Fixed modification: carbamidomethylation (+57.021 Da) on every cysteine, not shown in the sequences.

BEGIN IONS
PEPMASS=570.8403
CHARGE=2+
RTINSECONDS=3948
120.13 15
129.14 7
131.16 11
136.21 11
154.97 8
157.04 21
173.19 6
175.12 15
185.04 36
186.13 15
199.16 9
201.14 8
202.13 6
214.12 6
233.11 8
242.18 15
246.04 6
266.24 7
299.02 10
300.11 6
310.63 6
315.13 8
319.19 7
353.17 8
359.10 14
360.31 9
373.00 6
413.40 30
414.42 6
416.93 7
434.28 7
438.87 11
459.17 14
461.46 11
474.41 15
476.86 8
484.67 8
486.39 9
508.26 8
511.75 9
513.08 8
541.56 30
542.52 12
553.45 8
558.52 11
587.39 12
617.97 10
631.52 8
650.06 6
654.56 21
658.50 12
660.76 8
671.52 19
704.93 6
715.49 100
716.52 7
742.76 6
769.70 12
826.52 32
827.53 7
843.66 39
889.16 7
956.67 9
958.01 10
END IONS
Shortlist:
* ALLQGALDIAR - 99%
PTMs: none; Molecular formula: C50H89N15O15; Monoisotopic mass: 1139.6663 Da; Bond coverage: 9 of 10; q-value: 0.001
Fragment annotation:
- 715.49: y_7
- 843.66: y_8
- 185.04: b_2
- 826.52: y_8-NH3
- 413.40: y_8-H2O++
- 157.04: a_2 or y_1-H2O
- 175.12: y_1
- 474.41: y_4
- 359.10: y_3
- 587.39: y_5
- 658.50: y_6
- 956.67: y_9
- 827.53: y_8-NH3 isotope
- 716.52: y_7 isotope
- 246.04: y_2

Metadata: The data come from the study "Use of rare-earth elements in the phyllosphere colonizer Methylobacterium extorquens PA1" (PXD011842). Organism of origin: Methylorubrum extorquens PA1. Recorded for this sample: strain: PA1; material: bacterial cells; setting: in planta (Arabidopsis thaliana phyllosphere). Proteolysis was carried out with trypsin. Instrument: Orbitrap Fusion; fragmentation: HCD. Expect fragment mass errors of up to 0.5 m/z.